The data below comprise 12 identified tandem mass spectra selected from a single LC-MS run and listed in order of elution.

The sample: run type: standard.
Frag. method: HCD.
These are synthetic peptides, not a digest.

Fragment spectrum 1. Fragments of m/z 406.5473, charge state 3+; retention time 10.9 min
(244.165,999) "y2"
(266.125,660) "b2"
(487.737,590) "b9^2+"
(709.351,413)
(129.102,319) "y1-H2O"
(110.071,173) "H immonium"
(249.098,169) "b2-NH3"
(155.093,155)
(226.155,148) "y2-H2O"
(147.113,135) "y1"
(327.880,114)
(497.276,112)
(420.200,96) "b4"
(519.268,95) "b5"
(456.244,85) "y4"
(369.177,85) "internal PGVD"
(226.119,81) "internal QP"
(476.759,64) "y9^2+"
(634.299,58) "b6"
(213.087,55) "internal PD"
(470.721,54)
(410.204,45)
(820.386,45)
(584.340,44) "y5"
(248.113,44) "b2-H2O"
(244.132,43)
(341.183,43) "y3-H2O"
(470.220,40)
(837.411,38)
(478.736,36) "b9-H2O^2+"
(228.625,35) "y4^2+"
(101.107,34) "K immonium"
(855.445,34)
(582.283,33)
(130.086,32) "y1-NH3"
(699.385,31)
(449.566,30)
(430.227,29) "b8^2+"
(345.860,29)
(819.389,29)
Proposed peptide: HQPGVDKPDPK, 0.99
Chemical formula: C53H84N16O17

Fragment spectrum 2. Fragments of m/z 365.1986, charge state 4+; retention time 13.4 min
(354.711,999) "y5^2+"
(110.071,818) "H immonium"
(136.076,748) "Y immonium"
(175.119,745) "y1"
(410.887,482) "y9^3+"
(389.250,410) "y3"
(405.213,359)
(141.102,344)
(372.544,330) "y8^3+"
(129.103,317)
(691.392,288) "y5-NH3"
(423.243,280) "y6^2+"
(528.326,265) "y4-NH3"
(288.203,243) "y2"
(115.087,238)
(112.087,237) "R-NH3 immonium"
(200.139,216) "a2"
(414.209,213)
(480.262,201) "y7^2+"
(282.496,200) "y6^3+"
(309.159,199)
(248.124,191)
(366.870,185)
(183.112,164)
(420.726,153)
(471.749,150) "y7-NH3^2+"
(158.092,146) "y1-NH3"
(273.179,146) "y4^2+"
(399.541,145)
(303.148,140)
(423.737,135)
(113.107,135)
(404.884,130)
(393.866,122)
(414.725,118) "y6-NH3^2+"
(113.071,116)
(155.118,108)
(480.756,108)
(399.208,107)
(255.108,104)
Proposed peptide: NIDRNHYRTLR, 0.99
Chemical formula: C61H100N24O18

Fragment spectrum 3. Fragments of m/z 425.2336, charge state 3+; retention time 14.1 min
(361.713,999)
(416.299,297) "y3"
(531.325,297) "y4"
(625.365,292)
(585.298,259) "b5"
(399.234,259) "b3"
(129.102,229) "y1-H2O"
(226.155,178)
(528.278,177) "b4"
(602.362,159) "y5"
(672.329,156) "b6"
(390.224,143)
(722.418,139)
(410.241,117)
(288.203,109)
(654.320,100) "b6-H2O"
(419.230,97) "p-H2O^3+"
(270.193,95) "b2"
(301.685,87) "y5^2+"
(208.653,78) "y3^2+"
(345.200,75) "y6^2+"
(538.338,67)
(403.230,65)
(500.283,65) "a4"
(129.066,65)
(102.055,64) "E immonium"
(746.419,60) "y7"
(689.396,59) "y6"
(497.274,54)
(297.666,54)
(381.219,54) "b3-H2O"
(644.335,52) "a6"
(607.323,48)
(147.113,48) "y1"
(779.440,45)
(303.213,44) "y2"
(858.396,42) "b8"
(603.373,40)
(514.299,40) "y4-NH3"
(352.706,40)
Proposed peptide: RIEEGSADLRK, 0.99
Chemical formula: C52H92N18O19

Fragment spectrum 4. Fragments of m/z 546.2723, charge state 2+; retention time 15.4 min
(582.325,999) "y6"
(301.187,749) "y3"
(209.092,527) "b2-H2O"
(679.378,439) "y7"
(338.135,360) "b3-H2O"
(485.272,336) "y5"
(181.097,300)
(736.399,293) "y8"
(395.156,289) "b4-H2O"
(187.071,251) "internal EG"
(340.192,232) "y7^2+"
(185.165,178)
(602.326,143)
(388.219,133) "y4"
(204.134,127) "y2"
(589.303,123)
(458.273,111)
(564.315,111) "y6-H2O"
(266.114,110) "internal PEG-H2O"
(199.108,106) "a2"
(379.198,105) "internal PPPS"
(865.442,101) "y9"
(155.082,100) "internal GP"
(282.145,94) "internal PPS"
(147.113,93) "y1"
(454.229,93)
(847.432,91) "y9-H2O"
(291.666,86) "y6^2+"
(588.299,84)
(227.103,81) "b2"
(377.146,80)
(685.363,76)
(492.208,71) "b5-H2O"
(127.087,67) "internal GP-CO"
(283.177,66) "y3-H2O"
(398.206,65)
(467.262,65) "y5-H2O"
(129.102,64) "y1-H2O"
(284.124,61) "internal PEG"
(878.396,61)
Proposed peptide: EPEGPPPSPGK, 0.99
Chemical formula: C48H74N12O17

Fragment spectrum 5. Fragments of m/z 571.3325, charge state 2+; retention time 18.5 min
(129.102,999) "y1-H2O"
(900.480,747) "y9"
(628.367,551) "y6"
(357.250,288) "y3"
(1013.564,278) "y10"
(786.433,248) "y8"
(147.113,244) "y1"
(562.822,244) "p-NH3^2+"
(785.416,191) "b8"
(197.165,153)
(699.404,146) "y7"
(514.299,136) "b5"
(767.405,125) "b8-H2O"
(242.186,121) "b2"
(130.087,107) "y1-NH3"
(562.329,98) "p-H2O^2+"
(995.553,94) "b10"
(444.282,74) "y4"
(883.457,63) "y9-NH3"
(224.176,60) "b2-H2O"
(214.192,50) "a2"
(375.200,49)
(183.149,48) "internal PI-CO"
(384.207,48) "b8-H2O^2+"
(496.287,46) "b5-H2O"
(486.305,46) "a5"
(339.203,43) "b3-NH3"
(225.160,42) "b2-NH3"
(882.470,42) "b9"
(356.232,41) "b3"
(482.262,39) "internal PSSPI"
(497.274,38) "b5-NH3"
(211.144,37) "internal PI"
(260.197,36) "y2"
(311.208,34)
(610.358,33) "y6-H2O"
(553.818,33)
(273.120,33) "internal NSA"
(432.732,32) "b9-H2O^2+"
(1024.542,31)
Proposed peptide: KINSAPSSPIK, 0.99
Chemical formula: C50H88N14O16

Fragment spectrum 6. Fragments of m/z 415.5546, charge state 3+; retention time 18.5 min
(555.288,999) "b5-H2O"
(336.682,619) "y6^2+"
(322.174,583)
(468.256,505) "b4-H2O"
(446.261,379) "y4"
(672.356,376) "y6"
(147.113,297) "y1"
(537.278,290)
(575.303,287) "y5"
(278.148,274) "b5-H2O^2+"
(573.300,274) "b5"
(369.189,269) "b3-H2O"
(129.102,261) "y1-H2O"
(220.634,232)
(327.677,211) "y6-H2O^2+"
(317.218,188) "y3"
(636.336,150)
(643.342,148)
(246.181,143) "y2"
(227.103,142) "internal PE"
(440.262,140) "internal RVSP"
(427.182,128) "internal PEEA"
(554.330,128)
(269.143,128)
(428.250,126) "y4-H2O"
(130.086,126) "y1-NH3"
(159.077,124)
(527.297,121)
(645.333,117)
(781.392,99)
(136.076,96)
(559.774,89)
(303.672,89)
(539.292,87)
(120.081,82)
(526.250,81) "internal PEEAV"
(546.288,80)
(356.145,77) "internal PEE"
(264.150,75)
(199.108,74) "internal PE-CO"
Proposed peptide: ETRVSPEEAVK, 0.99
Chemical formula: C52H89N15O20

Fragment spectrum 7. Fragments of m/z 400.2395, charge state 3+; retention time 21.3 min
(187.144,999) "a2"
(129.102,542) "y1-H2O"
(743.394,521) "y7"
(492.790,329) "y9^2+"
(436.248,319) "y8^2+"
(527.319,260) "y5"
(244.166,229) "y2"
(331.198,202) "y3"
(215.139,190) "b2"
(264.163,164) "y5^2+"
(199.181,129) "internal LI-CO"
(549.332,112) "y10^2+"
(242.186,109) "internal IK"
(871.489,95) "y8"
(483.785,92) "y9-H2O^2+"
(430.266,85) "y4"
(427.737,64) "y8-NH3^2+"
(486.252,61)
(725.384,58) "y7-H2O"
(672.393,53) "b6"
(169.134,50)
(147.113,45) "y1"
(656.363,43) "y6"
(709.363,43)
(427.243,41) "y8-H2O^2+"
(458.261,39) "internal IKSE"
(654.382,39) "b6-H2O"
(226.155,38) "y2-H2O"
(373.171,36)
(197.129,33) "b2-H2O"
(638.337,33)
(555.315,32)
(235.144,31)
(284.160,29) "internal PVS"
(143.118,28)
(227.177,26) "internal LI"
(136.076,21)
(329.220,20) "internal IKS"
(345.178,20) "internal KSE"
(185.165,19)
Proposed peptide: TLIKSEPVSPK, 0.99
Chemical formula: C54H95N13O17

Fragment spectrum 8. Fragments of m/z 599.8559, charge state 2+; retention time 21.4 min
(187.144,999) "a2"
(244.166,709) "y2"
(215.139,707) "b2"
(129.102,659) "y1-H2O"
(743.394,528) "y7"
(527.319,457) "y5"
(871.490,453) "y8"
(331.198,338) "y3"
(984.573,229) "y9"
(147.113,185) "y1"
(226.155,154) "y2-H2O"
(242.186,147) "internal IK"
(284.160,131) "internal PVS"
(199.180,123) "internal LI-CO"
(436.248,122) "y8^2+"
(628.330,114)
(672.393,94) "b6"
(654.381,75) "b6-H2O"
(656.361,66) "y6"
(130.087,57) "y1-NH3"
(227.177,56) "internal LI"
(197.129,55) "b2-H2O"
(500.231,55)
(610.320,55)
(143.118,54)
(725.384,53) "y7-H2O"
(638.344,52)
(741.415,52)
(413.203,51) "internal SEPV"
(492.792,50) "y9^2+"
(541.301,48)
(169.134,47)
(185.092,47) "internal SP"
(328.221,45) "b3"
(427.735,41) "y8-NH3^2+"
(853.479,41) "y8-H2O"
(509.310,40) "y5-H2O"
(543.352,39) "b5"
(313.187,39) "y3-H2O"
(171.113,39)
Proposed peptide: TLIKSEPVSPK, 0.99
Chemical formula: C54H95N13O17

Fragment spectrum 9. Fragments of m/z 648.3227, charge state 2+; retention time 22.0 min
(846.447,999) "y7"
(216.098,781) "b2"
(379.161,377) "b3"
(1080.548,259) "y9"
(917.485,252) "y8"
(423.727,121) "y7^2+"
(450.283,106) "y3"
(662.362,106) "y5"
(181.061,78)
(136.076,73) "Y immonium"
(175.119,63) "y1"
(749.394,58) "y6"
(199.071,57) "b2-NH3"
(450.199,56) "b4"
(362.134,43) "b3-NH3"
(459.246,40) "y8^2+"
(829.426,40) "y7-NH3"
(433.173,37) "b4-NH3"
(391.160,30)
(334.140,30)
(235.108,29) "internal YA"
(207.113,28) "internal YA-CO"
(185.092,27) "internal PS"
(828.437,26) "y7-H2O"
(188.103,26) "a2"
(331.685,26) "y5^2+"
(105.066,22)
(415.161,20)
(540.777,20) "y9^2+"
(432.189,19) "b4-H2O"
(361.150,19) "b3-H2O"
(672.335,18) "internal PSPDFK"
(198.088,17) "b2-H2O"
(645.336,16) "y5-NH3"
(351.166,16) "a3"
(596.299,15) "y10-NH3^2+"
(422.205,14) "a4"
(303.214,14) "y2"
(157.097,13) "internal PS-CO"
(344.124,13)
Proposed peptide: SQYAPSPDFKR, 0.99
Chemical formula: C58H86N16O18

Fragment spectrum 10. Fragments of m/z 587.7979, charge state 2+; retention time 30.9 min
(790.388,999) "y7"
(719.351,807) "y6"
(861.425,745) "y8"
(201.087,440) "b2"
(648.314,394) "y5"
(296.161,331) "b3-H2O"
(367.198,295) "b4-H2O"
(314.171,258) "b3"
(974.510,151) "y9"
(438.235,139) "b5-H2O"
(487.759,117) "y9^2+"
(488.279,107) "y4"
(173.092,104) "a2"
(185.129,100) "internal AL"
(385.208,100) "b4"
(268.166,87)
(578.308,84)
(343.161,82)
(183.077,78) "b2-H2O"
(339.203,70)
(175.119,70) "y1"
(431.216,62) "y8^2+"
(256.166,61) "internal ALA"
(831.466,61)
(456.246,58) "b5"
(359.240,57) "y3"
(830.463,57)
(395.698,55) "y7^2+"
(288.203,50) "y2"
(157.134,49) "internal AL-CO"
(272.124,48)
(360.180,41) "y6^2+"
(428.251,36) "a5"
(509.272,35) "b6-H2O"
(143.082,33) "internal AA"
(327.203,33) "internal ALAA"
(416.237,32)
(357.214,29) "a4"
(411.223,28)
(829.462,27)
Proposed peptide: EALAAAC[Carbamidomethyl]EALR, 0.99
Chemical formula: C48H83N15O17S

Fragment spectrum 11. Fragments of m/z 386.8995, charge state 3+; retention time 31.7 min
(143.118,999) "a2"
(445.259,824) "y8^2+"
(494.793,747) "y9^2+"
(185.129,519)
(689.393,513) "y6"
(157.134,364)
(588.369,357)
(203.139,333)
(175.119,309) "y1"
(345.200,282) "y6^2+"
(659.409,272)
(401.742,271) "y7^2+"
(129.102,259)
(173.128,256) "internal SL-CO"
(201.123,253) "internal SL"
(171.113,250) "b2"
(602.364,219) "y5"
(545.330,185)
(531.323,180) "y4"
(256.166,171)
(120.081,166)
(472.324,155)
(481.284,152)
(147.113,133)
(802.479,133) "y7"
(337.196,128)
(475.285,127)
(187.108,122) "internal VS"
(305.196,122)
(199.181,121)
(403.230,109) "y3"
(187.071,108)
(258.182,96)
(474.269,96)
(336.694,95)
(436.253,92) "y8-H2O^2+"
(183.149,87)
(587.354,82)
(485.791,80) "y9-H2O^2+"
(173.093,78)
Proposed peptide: GLVSLSAKIDR, 0.99
Chemical formula: C50H91N15O16

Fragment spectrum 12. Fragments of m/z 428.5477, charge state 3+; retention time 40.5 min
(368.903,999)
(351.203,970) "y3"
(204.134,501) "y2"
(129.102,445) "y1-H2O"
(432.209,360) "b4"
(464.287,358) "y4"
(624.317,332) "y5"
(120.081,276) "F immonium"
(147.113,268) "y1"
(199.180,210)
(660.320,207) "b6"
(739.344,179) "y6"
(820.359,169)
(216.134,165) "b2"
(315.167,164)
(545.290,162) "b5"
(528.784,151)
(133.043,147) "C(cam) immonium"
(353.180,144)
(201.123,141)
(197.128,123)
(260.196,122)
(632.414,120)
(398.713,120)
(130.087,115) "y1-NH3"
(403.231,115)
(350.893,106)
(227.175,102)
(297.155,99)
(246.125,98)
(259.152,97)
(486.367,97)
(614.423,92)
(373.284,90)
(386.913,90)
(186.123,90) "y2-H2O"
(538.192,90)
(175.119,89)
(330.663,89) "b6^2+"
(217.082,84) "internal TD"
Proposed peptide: SKTDLDC[Carbamidomethyl]IFGK, 0.99
Chemical formula: C55H90N14O19S